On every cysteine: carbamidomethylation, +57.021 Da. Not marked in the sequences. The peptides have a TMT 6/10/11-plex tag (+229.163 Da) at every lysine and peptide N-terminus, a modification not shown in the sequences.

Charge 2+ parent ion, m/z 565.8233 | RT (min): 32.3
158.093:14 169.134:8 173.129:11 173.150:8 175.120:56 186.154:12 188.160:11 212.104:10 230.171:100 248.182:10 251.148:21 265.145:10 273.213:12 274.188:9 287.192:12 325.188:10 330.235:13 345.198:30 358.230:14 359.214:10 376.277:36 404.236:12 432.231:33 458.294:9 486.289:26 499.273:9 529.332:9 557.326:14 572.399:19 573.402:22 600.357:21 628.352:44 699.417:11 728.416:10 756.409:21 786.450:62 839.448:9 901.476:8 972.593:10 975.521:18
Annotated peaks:
mz,ion
175.120,y1
274.188,y2
699.417,y6
786.450,y7
345.198,b1
432.231,b2
628.352,b4
756.409,b5
158.093,y1-NH3
839.448,b6-H2O
404.236,a2
600.357,a4
728.416,a5
325.188,PVQ internal
230.171,intact tag
Call: DSPVQTVR
Estimated probability: 99%
Molecular formula: C45[13C]4H84N13[15N]O16 | Monoisotopic mass: 1129.6294 Da | Protein's organism: Mus musculus | Observed mass: 1129.632 Da

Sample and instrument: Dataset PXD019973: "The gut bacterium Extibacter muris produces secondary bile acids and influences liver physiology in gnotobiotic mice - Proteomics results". Species of origin: Mus musculus. Conditions of this sample: material: liver. The protease used was trypsin. Instrument for these spectra: Q Exactive HF.